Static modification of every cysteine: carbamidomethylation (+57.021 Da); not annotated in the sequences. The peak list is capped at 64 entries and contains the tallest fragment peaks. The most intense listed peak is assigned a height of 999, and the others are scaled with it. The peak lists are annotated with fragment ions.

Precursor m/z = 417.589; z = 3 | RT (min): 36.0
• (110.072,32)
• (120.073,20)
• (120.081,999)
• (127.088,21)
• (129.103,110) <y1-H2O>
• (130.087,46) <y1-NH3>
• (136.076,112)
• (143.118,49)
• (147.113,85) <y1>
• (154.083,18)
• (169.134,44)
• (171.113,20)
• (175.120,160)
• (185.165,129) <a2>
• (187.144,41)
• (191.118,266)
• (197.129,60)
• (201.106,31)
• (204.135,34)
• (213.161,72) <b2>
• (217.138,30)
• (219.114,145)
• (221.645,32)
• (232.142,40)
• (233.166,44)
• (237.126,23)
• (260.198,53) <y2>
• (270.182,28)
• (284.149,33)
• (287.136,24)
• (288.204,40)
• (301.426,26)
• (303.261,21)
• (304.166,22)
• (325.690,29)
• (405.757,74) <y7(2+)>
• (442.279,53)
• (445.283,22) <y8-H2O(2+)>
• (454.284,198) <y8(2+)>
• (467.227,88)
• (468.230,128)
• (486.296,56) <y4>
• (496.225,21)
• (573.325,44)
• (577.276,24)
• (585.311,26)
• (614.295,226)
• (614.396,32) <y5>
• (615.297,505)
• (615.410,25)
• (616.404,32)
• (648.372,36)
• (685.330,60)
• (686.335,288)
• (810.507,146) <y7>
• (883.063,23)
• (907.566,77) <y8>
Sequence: VLMPPVKPELK (prob. 0.99)
Elemental formula: C59H103N13O14S
Calculated monoisotopic mass: 1249.7468 Da
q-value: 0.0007
Species: Danio rerio

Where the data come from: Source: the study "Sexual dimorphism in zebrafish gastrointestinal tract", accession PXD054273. Source organism: Danio rerio. The sample: material: gastrointestinal tract. The digesting enzyme was trypsin. The measurements used Q Exactive HF as the mass spectrometer and HCD for fragmentation.